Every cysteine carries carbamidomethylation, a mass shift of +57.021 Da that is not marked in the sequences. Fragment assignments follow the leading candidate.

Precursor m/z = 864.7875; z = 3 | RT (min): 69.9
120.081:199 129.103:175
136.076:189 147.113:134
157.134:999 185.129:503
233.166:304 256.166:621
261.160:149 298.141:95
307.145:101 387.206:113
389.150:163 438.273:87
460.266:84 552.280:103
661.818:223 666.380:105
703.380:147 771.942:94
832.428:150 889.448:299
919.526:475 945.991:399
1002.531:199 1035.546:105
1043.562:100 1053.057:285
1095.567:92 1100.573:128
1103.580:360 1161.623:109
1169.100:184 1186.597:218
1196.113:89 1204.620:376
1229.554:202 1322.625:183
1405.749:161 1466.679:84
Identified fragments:
y1: 147.113
y3: 438.273
y5: 666.380
y8: 919.526
y8++: 460.266
y10: 1161.623
y12: 1405.749
y12++: 703.380
y15++: 832.428
y16++: 889.448
y17++: 945.991
y18++: 1002.531
y19++: 1053.057
y20++: 1103.580
y21++: 1169.100
y22++: 1204.620
b2: 185.129
b3: 256.166
b4: 387.206
y1-H2O: 129.103
y22-NH3++: 1196.113
a2: 157.134
Imm-F: 120.081
Imm-Y: 136.076
Candidates:
* AIAMTTLLNGSNPFNQPGVEVYKK 99%
Modifications: none; Calculated mass: 2591.3418 Da; Share of listed intensity explained: 73%; Bond coverage: 14 of 23; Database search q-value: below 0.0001; Residues whose order the peaks leave open: A1-I2, G10-N12, P13-F14, N15-Q16, P17-V19, E20-V21, Y22-K23

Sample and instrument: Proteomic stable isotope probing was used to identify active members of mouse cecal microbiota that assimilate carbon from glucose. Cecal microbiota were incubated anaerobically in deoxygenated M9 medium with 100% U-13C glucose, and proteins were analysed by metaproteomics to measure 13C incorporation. The sample: organism: mouse cecal microbiota; treatment: 100% U-13C glucose labelling; medium: deoxygenated M9 medium with 0.3 g/L sodium thioglycolate; setting: anaerobic incubation. The digestion used trypsin. Tandem mass spectra were obtained on Orbitrap Fusion Lumos by means of HCD fragmentation.